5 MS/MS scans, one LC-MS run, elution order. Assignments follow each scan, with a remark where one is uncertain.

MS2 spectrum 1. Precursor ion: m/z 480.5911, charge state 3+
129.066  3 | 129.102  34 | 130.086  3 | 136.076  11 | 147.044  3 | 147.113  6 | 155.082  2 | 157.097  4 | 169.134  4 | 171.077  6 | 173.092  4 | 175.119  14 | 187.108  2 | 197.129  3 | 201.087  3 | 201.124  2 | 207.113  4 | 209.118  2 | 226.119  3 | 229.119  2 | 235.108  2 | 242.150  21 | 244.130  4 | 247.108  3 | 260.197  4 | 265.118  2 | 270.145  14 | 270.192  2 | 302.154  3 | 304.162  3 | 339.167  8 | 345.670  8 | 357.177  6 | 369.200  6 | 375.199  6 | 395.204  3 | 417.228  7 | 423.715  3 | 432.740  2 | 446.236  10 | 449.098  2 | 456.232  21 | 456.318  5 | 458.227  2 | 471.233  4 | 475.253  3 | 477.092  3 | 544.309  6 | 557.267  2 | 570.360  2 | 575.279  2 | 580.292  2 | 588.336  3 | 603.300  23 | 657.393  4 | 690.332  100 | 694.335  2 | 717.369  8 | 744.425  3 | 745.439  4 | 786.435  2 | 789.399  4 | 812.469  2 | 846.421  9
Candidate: RLM(ox)YNSSNPVLK at M+2
Est. probability: 90%
Other candidates: none close
PTMs: oxidation on M3 | Share of listed intensity explained: 21% | Backbone bonds with an ion: 9 of 11
Fragment assignments:
129.066  3 [unknown] | 129.102  34 [y1-H2O] | 130.086  3 [y1-NH3] | 136.076  11 [imm. Y] | 147.044  3 [unknown] | 147.113  6 [y1] | 155.082  2 [unknown] | 157.097  4 [unknown] | 169.134  4 [unknown] | 171.077  6 [unknown] | 173.092  4 [unknown] | 175.119  14 [unknown] | 187.108  2 [unknown] | 197.129  3 [unknown] | 201.087  3 [unknown] | 201.124  2 [unknown] | 207.113  4 [unknown] | 209.118  2 [b3^2] | 226.119  3 [unknown] | 229.119  2 [unknown] | 235.108  2 [unknown] | 242.150  21 [unknown] | 244.130  4 [unknown] | 247.108  3 [unknown] | 260.197  4 [y2] | 265.118  2 [unknown] | 270.145  14 [unknown] | 270.192  2 [b2] | 302.154  3 [unknown] | 304.162  3 [unknown] | 339.167  8 [unknown] | 345.670  8 [unknown] | 357.177  6 [unknown] | 369.200  6 [unknown] | 375.199  6 [unknown] | 395.204  3 [unknown] | 417.228  7 [b3] | 423.715  3 [unknown] | 432.740  2 [unknown] | 446.236  10 [unknown] | 449.098  2 [unknown] | 456.232  21 [unknown] | 456.318  5 [y4] | 458.227  2 [unknown] | 471.233  4 [unknown] | 475.253  3 [unknown] | 477.092  3 [unknown] | 544.309  6 [unknown] | 557.267  2 [unknown] | 570.360  2 [y5] | 575.279  2 [unknown] | 580.292  2 [b4] | 588.336  3 [unknown] | 603.300  23 [unknown] | 657.393  4 [y6] | 690.332  100 [unknown] | 694.335  2 [b5] | 717.369  8 [b6-CH4SO] | 744.425  3 [y7] | 745.439  4 [unknown] | 786.435  2 [unknown] | 789.399  4 [unknown] | 812.469  2 [unknown] | 846.421  9 [unknown]

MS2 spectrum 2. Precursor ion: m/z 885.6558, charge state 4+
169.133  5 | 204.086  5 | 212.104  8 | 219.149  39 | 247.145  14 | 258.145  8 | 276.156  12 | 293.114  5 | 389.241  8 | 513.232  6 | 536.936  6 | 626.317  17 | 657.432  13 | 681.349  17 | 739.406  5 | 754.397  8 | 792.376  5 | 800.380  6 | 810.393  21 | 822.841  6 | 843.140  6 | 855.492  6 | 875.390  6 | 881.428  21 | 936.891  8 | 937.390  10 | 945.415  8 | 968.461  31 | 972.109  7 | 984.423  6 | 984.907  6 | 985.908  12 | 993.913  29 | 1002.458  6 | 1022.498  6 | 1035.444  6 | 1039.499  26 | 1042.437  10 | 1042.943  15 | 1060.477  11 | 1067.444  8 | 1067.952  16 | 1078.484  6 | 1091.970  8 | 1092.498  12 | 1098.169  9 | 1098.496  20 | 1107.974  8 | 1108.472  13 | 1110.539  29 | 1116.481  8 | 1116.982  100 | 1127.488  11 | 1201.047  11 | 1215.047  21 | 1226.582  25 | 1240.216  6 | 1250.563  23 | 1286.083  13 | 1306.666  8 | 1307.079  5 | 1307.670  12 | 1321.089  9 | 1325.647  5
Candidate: VFNTYSNEDYDRRNDEVDPVAASAEYELEK at M+1
Est. probability: 90%
Other candidates: none close
PTMs: none | Share of listed intensity explained: 63% | Backbone bonds with an ion: 12 of 29
Fragment assignments:
169.133  5 [unknown] | 204.086  5 [unknown] | 212.104  8 [unknown] | 219.149  39 [a2] | 247.145  14 [b2] | 258.145  8 [y2-H2O] | 276.156  12 [y2] | 293.114  5 [int(EY)] | 389.241  8 [y3] | 513.232  6 [unknown] | 536.936  6 [unknown] | 626.317  17 [unknown] | 657.432  13 [unknown] | 681.349  17 [y5] | 739.406  5 [unknown] | 754.397  8 [unknown] | 792.376  5 [y6-H2O] | 800.380  6 [unknown] | 810.393  21 [y6] | 822.841  6 [unknown] | 843.140  6 [unknown] | 855.492  6 [unknown] | 875.390  6 [unknown] | 881.428  21 [y7] | 936.891  8 [b15-NH3^2] | 937.390  10 [b15-NH3^2 isotope] | 945.415  8 [b15^2] | 968.461  31 [y8] | 972.109  7 [y25^3] | 984.423  6 [unknown] | 984.907  6 [unknown] | 985.908  12 [unknown] | 993.913  29 [unknown] | 1002.458  6 [unknown] | 1022.498  6 [unknown] | 1035.444  6 [unknown] | 1039.499  26 [y9] | 1042.437  10 [unknown] | 1042.943  15 [unknown] | 1060.477  11 [unknown] | 1067.444  8 [unknown] | 1067.952  16 [unknown] | 1078.484  6 [unknown] | 1091.970  8 [unknown] | 1092.498  12 [unknown] | 1098.169  9 [y28^3] | 1098.496  20 [y28^3 isotope] | 1107.974  8 [b18-H2O^2] | 1108.472  13 [b18-NH3^2] | 1110.539  29 [y10] | 1116.481  8 [unknown] | 1116.982  100 [b18^2] | 1127.488  11 [unknown] | 1201.047  11 [unknown] | 1215.047  21 [b20^2] | 1226.582  25 [y21-NH3^2] | 1240.216  6 [unknown] | 1250.563  23 [b21^2] | 1286.083  13 [b22^2] | 1306.666  8 [y12] | 1307.079  5 [unknown] | 1307.670  12 [y12 isotope] | 1321.089  9 [b23-NH3^2] | 1325.647  5 [unknown]

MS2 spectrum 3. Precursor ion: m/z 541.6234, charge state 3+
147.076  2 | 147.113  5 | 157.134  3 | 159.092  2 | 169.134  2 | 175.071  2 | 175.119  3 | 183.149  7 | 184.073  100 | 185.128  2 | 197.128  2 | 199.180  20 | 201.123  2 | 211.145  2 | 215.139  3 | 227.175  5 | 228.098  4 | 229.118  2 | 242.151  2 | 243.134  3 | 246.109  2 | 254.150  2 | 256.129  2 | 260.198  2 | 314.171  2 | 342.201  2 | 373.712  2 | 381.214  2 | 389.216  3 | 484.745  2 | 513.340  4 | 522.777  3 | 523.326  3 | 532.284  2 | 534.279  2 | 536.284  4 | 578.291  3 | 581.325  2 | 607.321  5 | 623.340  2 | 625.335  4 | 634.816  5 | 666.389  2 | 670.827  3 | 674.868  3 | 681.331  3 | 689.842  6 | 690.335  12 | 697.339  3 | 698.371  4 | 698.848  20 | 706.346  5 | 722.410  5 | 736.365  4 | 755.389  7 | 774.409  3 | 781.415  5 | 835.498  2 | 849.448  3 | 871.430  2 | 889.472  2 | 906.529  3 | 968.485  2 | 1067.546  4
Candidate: unidentified

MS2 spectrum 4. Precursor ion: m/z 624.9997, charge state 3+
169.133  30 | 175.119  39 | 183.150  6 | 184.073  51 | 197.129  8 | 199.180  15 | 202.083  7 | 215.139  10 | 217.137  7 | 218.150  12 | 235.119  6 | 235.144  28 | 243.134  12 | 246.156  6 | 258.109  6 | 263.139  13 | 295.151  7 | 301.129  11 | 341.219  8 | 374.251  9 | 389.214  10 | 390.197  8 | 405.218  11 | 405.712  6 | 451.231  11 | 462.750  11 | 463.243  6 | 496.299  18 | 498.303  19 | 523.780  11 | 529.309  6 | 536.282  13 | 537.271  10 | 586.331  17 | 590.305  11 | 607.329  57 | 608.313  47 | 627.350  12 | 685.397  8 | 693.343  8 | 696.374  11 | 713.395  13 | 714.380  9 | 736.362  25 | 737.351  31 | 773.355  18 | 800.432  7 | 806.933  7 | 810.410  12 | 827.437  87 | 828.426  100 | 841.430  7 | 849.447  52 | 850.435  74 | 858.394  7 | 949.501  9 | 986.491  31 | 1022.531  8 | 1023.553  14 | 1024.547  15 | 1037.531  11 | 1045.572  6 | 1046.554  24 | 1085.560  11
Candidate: DRLLQSNPVLEAFGN(deam)AK
Est. probability: 45%
Other candidates: DRLLQ(deam)SNPVLEAFGNAK (prob. 30%)
Fragment assignments (top candidate):
169.133  30 [int(PV-CO)] | 175.119  39 [unknown] | 183.150  6 [unknown] | 184.073  51 [int(SN-H2O)] | 197.129  8 [int(PV)] | 199.180  15 [unknown] | 202.083  7 [int(SN)] | 215.139  10 [int(LE-CO)] | 217.137  7 [unknown] | 218.150  12 [y2] | 235.119  6 [unknown] | 235.144  28 [unknown] | 243.134  12 [int(LE)] | 246.156  6 [unknown] | 258.109  6 [unknown] | 263.139  13 [unknown] | 295.151  7 [unknown] | 301.129  11 [unknown] | 341.219  8 [unknown] | 374.251  9 [unknown] | 389.214  10 [unknown] | 390.197  8 [y4] | 405.218  11 [b7-H2O^2] | 405.712  6 [b7-NH3^2] | 451.231  11 [unknown] | 462.750  11 [b8^2] | 463.243  6 [unknown] | 496.299  18 [unknown] | 498.303  19 [b4] | 523.780  11 [y10^2] | 529.309  6 [unknown] | 536.282  13 [unknown] | 537.271  10 [y5] | 586.331  17 [unknown] | 590.305  11 [unknown] | 607.329  57 [unknown] | 608.313  47 [y6] | 627.350  12 [unknown] | 685.397  8 [a6] | 693.343  8 [unknown] | 696.374  11 [b6-NH3] | 713.395  13 [b6] | 714.380  9 [unknown] | 736.362  25 [unknown] | 737.351  31 [y7] | 773.355  18 [unknown] | 800.432  7 [unknown] | 806.933  7 [unknown] | 810.410  12 [b7-NH3] | 827.437  87 [b7] | 828.426  100 [b15^2] | 841.430  7 [unknown] | 849.447  52 [unknown] | 850.435  74 [y8] | 858.394  7 [unknown] | 949.501  9 [y9] | 986.491  31 [unknown] | 1022.531  8 [unknown] | 1023.553  14 [b9] | 1024.547  15 [b9 isotope] | 1037.531  11 [unknown] | 1045.572  6 [unknown] | 1046.554  24 [y10] | 1085.560  11 [unknown]

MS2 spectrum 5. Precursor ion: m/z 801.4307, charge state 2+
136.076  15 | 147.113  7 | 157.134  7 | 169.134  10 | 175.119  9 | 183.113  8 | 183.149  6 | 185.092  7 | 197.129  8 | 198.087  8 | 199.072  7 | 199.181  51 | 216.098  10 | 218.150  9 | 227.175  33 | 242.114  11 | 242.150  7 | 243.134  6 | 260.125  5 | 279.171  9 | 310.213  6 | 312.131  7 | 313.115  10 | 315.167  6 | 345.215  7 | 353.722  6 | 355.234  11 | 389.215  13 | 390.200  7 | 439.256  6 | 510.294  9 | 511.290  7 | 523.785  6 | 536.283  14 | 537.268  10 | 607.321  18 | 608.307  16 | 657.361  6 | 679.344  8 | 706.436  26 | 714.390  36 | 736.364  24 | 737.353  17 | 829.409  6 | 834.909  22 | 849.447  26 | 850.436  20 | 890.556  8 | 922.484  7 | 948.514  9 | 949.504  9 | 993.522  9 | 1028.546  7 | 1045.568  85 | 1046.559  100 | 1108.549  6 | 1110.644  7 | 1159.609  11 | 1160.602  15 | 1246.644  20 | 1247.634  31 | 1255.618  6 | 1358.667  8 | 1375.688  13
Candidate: LLQSN(deam)PVLEAFGNAK
Est. probability: 90%
Other candidates: none close
PTMs: deamidation on N5 | Precursor error: +0.5 ppm | Share of listed intensity explained: 50% | Backbone bonds with an ion: 12 of 14
Fragment assignments:
136.076  15 [unknown] | 147.113  7 [y1] | 157.134  7 [unknown] | 169.134  10 [int(PV-CO)] | 175.119  9 [unknown] | 183.113  8 [unknown] | 183.149  6 [unknown] | 185.092  7 [unknown] | 197.129  8 [int(PV)] | 198.087  8 [int(QS-H2O)] | 199.072  7 [unknown] | 199.181  51 [a2] | 216.098  10 [int(QS)] | 218.150  9 [y2] | 227.175  33 [b2] | 242.114  11 [unknown] | 242.150  7 [int(LQ)] | 243.134  6 [int(LE)] | 260.125  5 [unknown] | 279.171  9 [unknown] | 310.213  6 [int(PVL)] | 312.131  7 [unknown] | 313.115  10 [unknown] | 315.167  6 [y3-NH3] | 345.215  7 [unknown] | 353.722  6 [unknown] | 355.234  11 [b3] | 389.215  13 [y4] | 390.200  7 [unknown] | 439.256  6 [int(PVLE)] | 510.294  9 [int(PVLEA)] | 511.290  7 [unknown] | 523.785  6 [unknown] | 536.283  14 [y5] | 537.268  10 [unknown] | 607.321  18 [y6] | 608.307  16 [unknown] | 657.361  6 [int(PVLEAF)] | 679.344  8 [y13-H2O^2] | 706.436  26 [unknown] | 714.390  36 [unknown] | 736.364  24 [y7] | 737.353  17 [unknown] | 829.409  6 [unknown] | 834.909  22 [unknown] | 849.447  26 [y8] | 850.436  20 [unknown] | 890.556  8 [unknown] | 922.484  7 [unknown] | 948.514  9 [y9] | 949.504  9 [unknown] | 993.522  9 [unknown] | 1028.546  7 [y10-NH3] | 1045.568  85 [y10] | 1046.559  100 [unknown] | 1108.549  6 [unknown] | 1110.644  7 [unknown] | 1159.609  11 [unknown] | 1160.602  15 [y11] | 1246.644  20 [unknown] | 1247.634  31 [y12] | 1255.618  6 [unknown] | 1358.667  8 [y13-NH3] | 1375.688  13 [y13]

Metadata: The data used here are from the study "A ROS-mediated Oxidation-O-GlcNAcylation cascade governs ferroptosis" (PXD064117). The sample derives from Homo sapiens. FOXK2 immunoprecipitates digested by S-Trap with trypsin/LysC; OGT gel bands in-gel trypsin digested, C8 ZipTip cleanup. nanoAcquity UPLC C18 nanoLC on Orbitrap Fusion Lumos; HCD-product-dependent EThcD for FOXK2, HCD for OGT. Sample conditions: material: gel band of OGT protein; extract: SDS-PAGE in-gel trypsin digest. Digestion enzyme: trypsin. Spectra from Orbitrap Fusion Lumos, fragmentation method HCD.